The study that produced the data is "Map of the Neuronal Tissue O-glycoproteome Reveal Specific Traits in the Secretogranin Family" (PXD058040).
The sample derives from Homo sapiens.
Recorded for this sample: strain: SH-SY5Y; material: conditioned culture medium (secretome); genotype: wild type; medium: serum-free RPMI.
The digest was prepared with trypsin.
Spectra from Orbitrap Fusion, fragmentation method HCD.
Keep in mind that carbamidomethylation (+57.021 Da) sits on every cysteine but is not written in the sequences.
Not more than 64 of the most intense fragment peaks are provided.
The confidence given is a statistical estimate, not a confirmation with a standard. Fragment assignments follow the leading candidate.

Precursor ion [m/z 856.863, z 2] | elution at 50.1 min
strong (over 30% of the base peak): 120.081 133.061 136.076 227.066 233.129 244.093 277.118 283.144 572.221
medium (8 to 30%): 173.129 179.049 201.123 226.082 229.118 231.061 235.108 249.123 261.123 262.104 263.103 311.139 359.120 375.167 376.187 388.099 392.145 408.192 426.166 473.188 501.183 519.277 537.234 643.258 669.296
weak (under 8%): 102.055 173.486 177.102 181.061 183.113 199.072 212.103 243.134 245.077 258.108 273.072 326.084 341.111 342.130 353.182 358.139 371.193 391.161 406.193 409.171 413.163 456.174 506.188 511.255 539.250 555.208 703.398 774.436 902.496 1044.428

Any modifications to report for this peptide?
Nope.

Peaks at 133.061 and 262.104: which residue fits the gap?
It works out to 129.043, which fits glutamate (E) (residue mass 129.043).

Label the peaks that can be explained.
E immonium 102.055
F immonium 120.081
y1 133.061
Y immonium 136.076
a2 201.123
b2 229.118
y2-H2O 244.093
y2-NH3 245.077
y2 262.104
internal DEN-H2O 341.111
internal DEN 359.120
internal NPY 375.167
b3 376.187
y3-H2O 391.161
y3-NH3 392.145
internal PYF 408.192
y3 409.171
internal DFY 426.166
internal DENP 456.174
internal FDEN 506.188
a4 511.255
internal PYFE 537.234
b4 539.250
y4-NH3 555.208
b8 1044.428

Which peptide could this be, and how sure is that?
IDFYFDENPYFEN - 99%

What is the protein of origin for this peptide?
Protein SET (SET, Q01105), residues 137 to 149 (shared; other genes: 1).

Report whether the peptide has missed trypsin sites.
Zero.

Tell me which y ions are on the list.
y1, y2 and y3.

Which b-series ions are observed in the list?
b2, b3, b4 and b8.